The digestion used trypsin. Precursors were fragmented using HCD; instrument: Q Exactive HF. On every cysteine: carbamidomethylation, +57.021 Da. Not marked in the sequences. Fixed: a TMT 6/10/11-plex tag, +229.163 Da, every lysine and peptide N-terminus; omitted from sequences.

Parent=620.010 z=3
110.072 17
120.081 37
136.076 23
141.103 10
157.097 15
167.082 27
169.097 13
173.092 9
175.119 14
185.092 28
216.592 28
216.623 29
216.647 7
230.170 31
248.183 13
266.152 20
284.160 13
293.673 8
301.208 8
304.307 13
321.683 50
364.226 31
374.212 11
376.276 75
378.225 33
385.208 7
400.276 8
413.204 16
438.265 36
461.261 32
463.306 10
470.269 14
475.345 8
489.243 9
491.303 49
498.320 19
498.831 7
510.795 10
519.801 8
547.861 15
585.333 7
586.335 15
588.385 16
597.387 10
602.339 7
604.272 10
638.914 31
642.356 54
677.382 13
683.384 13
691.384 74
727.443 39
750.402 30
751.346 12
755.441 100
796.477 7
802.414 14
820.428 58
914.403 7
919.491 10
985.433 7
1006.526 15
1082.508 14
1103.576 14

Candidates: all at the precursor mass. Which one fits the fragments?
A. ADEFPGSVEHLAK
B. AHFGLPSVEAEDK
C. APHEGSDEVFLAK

AHFGLPSVEAEDK, option B. The number of matched b and y ions is 2 for A, 16 for B and 2 for C.

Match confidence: near certain
Annotation:
| m/z | ion |
|---|---|
| 376.276 | y1 |
| 491.303 | y2 |
| 691.384 | y4 |
| 820.428 | y5 |
| 919.491 | y6 |
| 1006.526 | y7 |
| 1103.576 | y8 |
| 301.208 | b1 |
| 438.265 | b2 |
| 585.333 | b3 |
| 642.356 | b4 |
| 321.683 | b4^2 |
| 755.441 | b5 |
| 378.225 | b5^2 |
| 470.269 | b7^2 |
| 519.801 | b8^2 |
| 602.339 | y3-H2O |
| 802.414 | y5-H2O |
| 461.261 | b7-H2O^2 |
| 510.795 | b8-H2O^2 |
| 727.443 | a5 |
| 157.097 | int PS-CO |
| 167.082 | int PS-H2O |
| 185.092 | int PS |
| 266.152 | int PSV-H2O |
| 284.160 | int PSV |
| 413.204 | int PSVE |
| 110.072 | H immonium |
| 120.081 | F immonium |
| 230.170 | cleaved tag |